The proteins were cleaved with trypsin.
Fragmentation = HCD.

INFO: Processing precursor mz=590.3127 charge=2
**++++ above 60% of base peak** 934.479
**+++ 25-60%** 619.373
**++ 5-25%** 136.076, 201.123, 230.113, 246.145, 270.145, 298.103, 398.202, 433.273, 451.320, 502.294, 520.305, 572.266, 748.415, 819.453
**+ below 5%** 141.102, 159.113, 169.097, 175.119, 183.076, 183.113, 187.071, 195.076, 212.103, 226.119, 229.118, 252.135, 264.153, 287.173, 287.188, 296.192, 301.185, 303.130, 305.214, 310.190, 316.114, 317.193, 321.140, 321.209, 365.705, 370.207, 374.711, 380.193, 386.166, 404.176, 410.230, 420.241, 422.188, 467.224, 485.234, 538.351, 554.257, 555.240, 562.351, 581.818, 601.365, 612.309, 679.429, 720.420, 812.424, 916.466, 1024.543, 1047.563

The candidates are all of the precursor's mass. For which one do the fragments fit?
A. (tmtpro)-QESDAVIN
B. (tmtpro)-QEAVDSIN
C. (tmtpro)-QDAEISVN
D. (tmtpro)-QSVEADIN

(D)

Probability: 99%
Ion assignments: 187.071 int(AD), 229.118 y2-NH3, 246.145 y2, 298.103 int(EAD-H2O), 305.214 intact tag, 316.114 int(EAD), 433.273 b1, 502.294 b2-H2O, 520.305 b2, 601.365 b3-H2O, 619.373 b3, 720.420 a4, 748.415 b4, 819.453 b5, 916.466 b6-H2O, 934.479 b6, 1047.563 b7